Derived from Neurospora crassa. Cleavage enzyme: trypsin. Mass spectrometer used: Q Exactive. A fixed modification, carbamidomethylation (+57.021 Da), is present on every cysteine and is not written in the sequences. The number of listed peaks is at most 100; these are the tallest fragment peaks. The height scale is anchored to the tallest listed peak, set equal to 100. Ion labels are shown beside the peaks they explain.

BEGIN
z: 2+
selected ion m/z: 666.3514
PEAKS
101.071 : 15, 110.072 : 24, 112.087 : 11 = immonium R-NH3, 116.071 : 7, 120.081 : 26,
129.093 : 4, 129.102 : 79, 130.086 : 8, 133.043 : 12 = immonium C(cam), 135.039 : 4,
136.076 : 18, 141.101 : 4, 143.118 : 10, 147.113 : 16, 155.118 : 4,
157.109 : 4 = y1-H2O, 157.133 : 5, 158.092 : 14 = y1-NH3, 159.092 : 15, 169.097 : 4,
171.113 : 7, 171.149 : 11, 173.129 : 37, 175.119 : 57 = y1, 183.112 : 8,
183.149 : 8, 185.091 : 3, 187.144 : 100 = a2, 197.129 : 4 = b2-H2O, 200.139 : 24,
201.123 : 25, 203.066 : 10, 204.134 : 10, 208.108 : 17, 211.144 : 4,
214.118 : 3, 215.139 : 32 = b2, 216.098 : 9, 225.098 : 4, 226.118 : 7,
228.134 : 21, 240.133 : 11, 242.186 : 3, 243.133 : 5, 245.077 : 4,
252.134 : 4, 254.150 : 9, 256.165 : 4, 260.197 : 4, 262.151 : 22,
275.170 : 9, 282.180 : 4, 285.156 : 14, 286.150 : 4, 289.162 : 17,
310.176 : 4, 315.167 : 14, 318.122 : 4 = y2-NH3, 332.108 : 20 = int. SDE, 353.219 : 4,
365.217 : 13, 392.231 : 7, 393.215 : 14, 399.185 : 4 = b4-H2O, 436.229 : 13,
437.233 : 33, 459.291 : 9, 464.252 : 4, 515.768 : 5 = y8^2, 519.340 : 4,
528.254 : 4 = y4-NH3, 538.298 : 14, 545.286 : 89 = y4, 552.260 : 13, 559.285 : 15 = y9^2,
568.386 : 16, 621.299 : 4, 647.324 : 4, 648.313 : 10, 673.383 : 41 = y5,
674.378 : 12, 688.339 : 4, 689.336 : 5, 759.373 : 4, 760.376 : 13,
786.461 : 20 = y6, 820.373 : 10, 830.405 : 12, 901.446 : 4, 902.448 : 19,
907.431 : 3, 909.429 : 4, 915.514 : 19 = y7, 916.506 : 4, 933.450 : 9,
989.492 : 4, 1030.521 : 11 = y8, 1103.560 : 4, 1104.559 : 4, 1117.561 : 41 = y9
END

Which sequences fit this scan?
* TLSDEIKPICR: 0.99

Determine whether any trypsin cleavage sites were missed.
Missed cleavages: none.

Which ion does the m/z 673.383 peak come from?
At m/z 673.383: y5, corresponding to the last 5 residues (KPICR), charge 1+.

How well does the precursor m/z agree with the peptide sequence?
From the calculated m/z, 666.3530, an error of -2.4 ppm follows.